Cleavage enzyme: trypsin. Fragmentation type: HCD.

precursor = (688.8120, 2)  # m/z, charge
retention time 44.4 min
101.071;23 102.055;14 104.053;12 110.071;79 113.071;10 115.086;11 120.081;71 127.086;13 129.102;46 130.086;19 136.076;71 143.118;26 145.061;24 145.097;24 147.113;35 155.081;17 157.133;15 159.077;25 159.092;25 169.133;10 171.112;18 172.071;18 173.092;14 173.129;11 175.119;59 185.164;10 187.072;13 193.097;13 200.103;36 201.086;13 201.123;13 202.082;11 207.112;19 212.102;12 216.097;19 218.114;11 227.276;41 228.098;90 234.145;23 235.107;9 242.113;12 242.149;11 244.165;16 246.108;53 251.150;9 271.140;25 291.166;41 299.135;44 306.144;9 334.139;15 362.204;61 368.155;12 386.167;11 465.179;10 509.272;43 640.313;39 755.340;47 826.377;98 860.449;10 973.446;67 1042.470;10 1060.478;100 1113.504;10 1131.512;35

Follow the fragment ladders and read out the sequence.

The neutral mass of the precursor (m/z 688.8120, 2+) is 1375.609 Da.

y series | from C-terminus | start H2O + H+ (19.018):
y1 147.113: +128.095 = K
y2 234.145: +87.032 = S
y3 291.166: +57.021 = G
y4 362.204: +71.038 = A
y5 509.272: +147.068 = F
y6 640.313: +131.041 = M
y7 755.340: +115.027 = D
y8 826.377: +71.037 = A
y9 973.446: +147.069 = F
y10 1060.478: +87.032 = S
y11 1131.512: +71.034 = A
Mass difference, last y ion to MH+: 245.10 = an unassigned stretch

Reading from the N-terminal end, the b series starts at a proton (1.007):
b2 145.061: +144.054 = a gap, perhaps G + S
b3 246.108: +101.047 = T

Result: <144.054>TASFADMFAGSK, incomplete where a mass is shown.

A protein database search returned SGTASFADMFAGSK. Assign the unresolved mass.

144.054 Da is SG, whose residues add up to 144.053.
Peptide mass: 1375.608 Da (calculated).

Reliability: 99%
Ion assignments:
* 104.053 = Imm-M
* 120.081 = Imm-F
* 129.102 = y_1-H2O
* 130.086 = y_1-NH3
* 145.061 = b_2
* 145.097 = int(TA-CO)
* 147.113 = y_1
* 155.081 = int(TA-H2O)
* 159.077 = int(GT)
* 173.092 = int(TA)
* 187.072 = int(AD)
* 207.112 = int(SF-CO)
* 216.097 = int(AGS)
* 218.114 = a_3
* 228.098 = b_3-H2O
* 234.145 = y_2
* 235.107 = int(SF)
* 246.108 = b_3
* 291.166 = y_3
* 299.135 = b_4-H2O
* 306.144 = int(ASF)
* 334.139 = int(FAD)
* 362.204 = y_4
* 386.167 = b_5-H2O
* 465.179 = int(FADM)
* 509.272 = y_5
* 640.313 = y_6
* 755.340 = y_7
* 826.377 = y_8
* 973.446 = y_9
* 1042.470 = y_10-H2O
* 1060.478 = y_10
* 1113.504 = y_11-H2O
* 1131.512 = y_11